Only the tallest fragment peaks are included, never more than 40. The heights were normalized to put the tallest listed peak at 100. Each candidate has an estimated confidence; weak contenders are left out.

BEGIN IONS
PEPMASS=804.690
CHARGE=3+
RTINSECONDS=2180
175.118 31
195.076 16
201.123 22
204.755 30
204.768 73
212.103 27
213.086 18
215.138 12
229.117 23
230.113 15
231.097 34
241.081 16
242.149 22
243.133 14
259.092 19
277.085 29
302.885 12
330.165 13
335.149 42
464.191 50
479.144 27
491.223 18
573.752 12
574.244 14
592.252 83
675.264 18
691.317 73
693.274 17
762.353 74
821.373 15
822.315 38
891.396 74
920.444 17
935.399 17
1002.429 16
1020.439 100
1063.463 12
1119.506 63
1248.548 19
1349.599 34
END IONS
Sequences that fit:
* M(+15.99)ESDLTQ(+0.98)LQTEVEEAVQEC(+57.02)R [near certain, 98%]
Chemical formula: C96H158N26O42S2
Intensity explained: 85%
Backbone bonds with an ion: 16 of 19
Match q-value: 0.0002
Protein match: Myosin-6 (Myh6, Q02566)
Position in protein: 1732-1751
Taxon: Mus musculus
Stretches of unproven order: M1-E2, S3-D4, L5-T6
Interpreted peaks: {"175.118": "y1", "201.123": "DL-CO internal", "212.103": "QT-H2O internal", "213.086": "b2-CH4SO", "215.138": "LT internal", "229.117": "DL internal", "230.113": "QT internal", "231.097": "TQ(+0.98) internal", "241.081": "EE-H2O internal", "242.149": "LQ internal", "243.133": "Q(+0.98)L internal", "259.092": "EE internal", "277.085": "b2", "330.165": "DLT internal", "335.149": "y2", "464.191": "y3", "479.144": "b4", "574.244": "y4-H2O", "592.252": "y4", "675.264": "b6-H2O", "691.317": "y5", "693.274": "b6", "762.353": "y6", "822.315": "b7", "891.396": "y7", "935.399": "b8", "1002.429": "y8-H2O", "1020.439": "y8", "1063.463": "b9", "1119.506": "y9", "1248.548": "y10", "1349.599": "y11"}

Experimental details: The sample under study is from Mus musculus. Protease for the digest: trypsin. Run on Q Exactive, fragmented with HCD.